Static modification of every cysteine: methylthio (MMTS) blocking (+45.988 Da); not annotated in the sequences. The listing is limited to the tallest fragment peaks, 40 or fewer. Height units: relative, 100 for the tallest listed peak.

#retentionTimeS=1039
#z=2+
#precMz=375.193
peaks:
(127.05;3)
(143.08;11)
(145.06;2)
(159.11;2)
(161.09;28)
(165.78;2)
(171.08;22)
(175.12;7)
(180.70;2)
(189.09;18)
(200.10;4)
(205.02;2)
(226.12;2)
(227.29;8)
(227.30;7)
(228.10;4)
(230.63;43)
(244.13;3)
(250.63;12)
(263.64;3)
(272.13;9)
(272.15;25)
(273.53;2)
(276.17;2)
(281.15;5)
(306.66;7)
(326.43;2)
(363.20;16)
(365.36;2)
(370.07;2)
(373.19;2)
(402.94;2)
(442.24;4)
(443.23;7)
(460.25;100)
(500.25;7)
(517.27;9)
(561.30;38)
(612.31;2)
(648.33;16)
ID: TSTPSTR
Probability: 0.99
Runners-up: none
Calculated mass: 748.3715 Da; Bond coverage: 6 of 6; Residues the ladder does not order: none
Interpreted peaks:
* 161.09 = a2
* 171.08 = b2-18
* 175.12 = y1
* 189.09 = b2
* 230.63 = y4^2
* 272.13 = b3-18
* 272.15 = y5-18^2
* 276.17 = y2
* 281.15 = y5^2
* 363.20 = y3
* 442.24 = y4-18
* 443.23 = y4-17
* 460.25 = y4
* 561.30 = y5
* 648.33 = y6

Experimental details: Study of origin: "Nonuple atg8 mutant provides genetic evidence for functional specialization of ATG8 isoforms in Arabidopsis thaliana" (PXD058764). Organism(s): Arabidopsis thaliana. Seedlings in ½ MS or nitrogen-free ½ MS overnight, 50 µM biotin 1 h; streptavidin pull-down, on-bead trypsin digestion; nanoLC C18 120 min gradient, Orbitrap Exploris 480 DDA with FAIMS (CV −45/−60/−75 V). Sample details: strain: Col-0; material: seedlings, 7-day-old; extract: streptavidin pull-down of biotinylated proteins, on-bead trypsin digest. Enzyme: trypsin. Acquisition: HCD on Orbitrap Exploris 480.